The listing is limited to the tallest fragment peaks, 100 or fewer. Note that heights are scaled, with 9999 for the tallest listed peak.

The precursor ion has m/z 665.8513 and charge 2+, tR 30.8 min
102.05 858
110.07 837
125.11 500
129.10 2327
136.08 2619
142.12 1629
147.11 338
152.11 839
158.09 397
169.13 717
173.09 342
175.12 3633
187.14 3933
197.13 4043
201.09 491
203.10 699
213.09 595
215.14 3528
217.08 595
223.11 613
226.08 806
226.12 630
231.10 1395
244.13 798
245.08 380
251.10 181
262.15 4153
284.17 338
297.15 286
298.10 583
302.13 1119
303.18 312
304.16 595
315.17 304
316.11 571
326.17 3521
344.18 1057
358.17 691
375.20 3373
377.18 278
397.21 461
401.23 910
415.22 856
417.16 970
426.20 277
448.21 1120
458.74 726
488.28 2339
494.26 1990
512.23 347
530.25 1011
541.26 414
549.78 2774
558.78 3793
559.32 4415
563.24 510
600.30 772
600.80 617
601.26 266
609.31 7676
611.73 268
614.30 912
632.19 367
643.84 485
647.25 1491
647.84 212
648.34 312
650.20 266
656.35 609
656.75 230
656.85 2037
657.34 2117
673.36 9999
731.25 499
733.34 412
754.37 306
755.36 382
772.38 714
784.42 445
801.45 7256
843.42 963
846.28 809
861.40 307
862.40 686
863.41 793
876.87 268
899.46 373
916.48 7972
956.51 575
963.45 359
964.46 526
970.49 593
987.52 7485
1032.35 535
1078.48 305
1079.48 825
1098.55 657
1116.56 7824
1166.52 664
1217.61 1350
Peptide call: LTEADKNAIAER
ID confidence: 99%
Runners-up: n/a
Mass error: -0.6 ppm; Explained intensity: 77%; Bond coverage: 11 of 11; From protein: Cytochrome c5 (VC_0168, Q9KVH8); Position in protein: 24-35; Termini: one end was not made by the enzyme
Assigned peaks: {"673.36": "y6", "916.48": "y8", "1116.56": "y10", "609.31": "y11(2+)", "987.52": "y9", "801.45": "y7", "559.32": "y5", "197.13": "b2-18", "187.14": "a2", "558.78": "y10(2+)", "175.12": "y1", "215.14": "b2", "326.17": "b3-18", "375.20": "y3", "549.78": "y10-18(2+)", "488.28": "y4", "657.34": "parent-18(2+)+i", "656.85": "parent-18(2+)", "494.26": "y9(2+)", "231.10": "internal-TE", "1217.61": "y11", "302.13": "internal-TEA", "344.18": "b3", "530.25": "b5", "417.16": "internal-TEAD", "843.42": "b8", "401.23": "y7(2+)", "102.05": "imm E", "415.22": "b4", "244.13": "internal-DK", "600.30": "y11-18(2+)", "458.74": "y8(2+)", "772.38": "b7", "203.10": "internal-TE-28", "358.17": "y3-17", "1098.55": "y10-18", "600.80": "y11-17(2+)", "213.09": "internal-TE-18", "304.16": "y2", "970.49": "y9-17", "298.10": "internal-EAD-18", "956.51": "b9", "316.11": "internal-EAD", "201.09": "internal-EA", "397.21": "b4-18", "784.42": "y7-17", "158.09": "y1-17", "899.46": "y8-17", "512.23": "b5-18", "173.09": "internal-EA-28", "754.37": "b7-18", "315.17": "internal-ADK"}

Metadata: This sample is of Vibrio cholerae O1 biovar El Tor str. N16961 origin. Recorded for this sample: material: cell lysate immunoprecipitate; genotype: wild type with SPA-tagged vcdP over-expression plasmid; treatment: anti-FLAG pull-down; medium: LB; time: mid-log phase. The digesting enzyme was trypsin. The fragmentation method was HCD, and the measurements were made on Q Exactive Plus.